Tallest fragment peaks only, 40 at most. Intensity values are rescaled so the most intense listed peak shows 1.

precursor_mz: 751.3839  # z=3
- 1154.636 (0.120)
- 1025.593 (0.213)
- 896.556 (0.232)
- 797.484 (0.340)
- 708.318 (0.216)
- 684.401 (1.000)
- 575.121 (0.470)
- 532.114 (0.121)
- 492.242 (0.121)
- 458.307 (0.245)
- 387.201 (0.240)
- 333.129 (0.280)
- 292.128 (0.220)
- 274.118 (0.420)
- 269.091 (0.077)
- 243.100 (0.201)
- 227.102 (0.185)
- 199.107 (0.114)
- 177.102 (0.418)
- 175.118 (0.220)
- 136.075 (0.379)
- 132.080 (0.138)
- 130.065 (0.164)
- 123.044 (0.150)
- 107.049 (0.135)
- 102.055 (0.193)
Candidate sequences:
  [Carbamidomethyl]-FSISTDYNLEEVLPELGIR (prob. 75%)
Measured neutral mass: 2251.130 Da
Matched peaks: imm. E at 102.055; imm. Y at 136.075; y1 at 175.118; a1 at 177.102; internal PE-CO at 199.107; internal PE at 227.102; b2-H2O at 274.118; b2 at 292.128; b3-H2O at 387.201; y4 at 458.307; b4 at 492.242; y6 at 684.401; b6 at 708.318; y7 at 797.484; y8 at 896.556; y9 at 1025.593; y10 at 1154.636

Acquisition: The sample originates from Rattus norvegicus. Recorded for this sample: method: nanoLC-MS/MS, data-dependent acquisition, label-free. Proteins were proteolysed with trypsin.